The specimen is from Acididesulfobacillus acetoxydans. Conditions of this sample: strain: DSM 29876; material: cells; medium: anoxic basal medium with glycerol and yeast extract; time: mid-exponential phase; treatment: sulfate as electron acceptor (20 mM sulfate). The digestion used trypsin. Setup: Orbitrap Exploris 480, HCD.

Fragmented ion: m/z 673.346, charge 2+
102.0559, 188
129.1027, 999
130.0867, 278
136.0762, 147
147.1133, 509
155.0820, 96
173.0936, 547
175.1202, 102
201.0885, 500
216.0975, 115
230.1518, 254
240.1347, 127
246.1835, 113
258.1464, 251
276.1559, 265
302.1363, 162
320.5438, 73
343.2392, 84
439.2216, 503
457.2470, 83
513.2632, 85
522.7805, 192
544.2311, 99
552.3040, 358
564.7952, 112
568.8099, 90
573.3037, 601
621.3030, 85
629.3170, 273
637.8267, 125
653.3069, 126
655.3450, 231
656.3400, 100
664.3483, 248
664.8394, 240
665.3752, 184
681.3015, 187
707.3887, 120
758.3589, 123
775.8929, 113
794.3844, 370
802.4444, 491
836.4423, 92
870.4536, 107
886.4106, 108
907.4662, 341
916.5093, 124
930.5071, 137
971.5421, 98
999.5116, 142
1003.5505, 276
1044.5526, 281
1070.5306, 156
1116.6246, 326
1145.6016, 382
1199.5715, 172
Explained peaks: y(1)-H2O at 129.10, y(9)++ at 573.30, a(2) at 173.09, y(1) at 147.11, y(3) at 439.22, b(2) at 201.09, y(6) at 802.44, y(9) at 1145.60, b(7) at 794.38, y(4) at 552.30, b(8) at 907.47, y(8) at 1044.55, y(1)-NH3 at 130.09, y(10)-NH3++ at 629.32, y(2) at 276.16, y(2)-H2O at 258.15, prec-H2O++ at 664.35, prec-NH3++ at 664.84, y(8)++ at 522.78, imm. E at 102.06, b(6) at 681.30, b(10) at 1199.57, b(3) at 302.14, b(9) at 1070.53, imm. Y at 136.08, y(7) at 930.51, a(6) at 653.31, y(10)++ at 637.83, internal TN at 216.10, y(9)-NH3++ at 564.80, b(5) at 544.23, y(7)-NH3++ at 457.25
Peptide candidates:
1) AETNQHLLYEK (very strong)
Modified residues: none
Formula: C59H92N16O20
Calculated mass: 1344.6674 Da
Explained intensity: 74%
Bonds covered: 10 of 10
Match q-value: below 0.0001
Order not shown by the fragments: none